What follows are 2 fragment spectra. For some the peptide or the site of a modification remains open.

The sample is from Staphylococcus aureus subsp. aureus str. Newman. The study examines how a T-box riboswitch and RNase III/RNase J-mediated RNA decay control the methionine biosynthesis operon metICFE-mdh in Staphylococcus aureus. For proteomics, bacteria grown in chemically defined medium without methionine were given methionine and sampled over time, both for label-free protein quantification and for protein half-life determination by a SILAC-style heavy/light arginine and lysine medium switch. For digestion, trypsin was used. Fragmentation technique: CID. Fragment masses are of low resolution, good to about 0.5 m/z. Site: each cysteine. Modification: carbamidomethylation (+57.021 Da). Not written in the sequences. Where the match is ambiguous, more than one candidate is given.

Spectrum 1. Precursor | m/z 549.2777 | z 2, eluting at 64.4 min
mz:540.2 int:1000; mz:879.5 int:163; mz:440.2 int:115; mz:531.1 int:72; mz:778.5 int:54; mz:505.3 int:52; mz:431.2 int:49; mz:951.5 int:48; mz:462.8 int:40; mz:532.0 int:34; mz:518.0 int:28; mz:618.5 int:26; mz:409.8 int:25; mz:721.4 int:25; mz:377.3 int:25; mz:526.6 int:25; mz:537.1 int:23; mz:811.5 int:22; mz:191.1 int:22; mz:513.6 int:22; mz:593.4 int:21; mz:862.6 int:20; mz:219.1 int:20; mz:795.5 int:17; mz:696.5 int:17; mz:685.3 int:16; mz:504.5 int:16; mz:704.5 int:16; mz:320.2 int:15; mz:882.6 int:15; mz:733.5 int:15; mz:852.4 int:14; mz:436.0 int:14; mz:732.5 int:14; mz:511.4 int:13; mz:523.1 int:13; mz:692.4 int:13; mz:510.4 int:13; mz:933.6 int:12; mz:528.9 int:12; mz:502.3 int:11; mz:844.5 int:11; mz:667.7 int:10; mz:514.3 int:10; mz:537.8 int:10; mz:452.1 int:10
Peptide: AFTCIQMVK [0.50] or AFTCLQMVK [0.50]
The I/L forms fit the peaks equally well.
Peak assignments (best match): 540.2 parent-H2O²⁺, 879.5 y7, 440.2 y7²⁺, 778.5 y6, 505.3 y4, 431.2 y7-H2O²⁺, 951.5 b8, 618.5 y5, 721.4 b6, 377.3 y3, 191.1 a2, 593.4 b5, 862.6 y7-NH3, 219.1 b2

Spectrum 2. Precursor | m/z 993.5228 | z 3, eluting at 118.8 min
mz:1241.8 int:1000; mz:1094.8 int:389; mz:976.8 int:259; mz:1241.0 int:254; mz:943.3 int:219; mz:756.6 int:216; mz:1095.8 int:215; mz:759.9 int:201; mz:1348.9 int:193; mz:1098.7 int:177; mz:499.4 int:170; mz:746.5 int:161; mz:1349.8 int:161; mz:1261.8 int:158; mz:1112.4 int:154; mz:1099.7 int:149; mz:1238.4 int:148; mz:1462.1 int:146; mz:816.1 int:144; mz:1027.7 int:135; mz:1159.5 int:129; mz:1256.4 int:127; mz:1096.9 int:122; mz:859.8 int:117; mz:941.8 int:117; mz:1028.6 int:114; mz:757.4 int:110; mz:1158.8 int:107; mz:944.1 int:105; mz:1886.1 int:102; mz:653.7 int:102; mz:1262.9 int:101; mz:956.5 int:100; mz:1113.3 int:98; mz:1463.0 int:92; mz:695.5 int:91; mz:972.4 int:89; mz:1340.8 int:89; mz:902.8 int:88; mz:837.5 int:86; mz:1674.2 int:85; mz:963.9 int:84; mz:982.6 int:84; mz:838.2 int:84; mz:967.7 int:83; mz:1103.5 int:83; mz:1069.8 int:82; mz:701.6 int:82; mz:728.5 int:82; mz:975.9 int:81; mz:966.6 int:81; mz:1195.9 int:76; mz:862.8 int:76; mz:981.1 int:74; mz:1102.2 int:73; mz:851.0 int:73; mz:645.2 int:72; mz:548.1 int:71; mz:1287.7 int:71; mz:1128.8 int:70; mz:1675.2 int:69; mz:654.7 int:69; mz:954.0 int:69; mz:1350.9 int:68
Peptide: VRQDKEPLKPNPDLSYAANFLYMLR [0.50] or VRQDKEPIKPNPDLSYAANFLYMLR [0.50]
The I/L forms fit the peaks equally well.
Peak assignments (best match): 1094.8 b9, 976.8 b17²⁺, 1241.0 y21²⁺, 943.3 y16²⁺, 756.6 b6, 1095.8 b9 iso1, 759.9 b13²⁺, 1348.9 y11, 1098.7 y9, 499.4 b4, 1349.8 y11 iso1, 1261.8 y10, 1112.4 y19²⁺, 1099.7 y9 iso1, 816.1 b14²⁺, 1027.7 y8, 859.8 b15²⁺, 757.4 b6 iso1, 653.7 b11²⁺, 1262.9 y10 iso1, 695.5 y5, 837.5 y14²⁺, 967.7 b17-H2O²⁺, 966.6 b8, 548.1 b9²⁺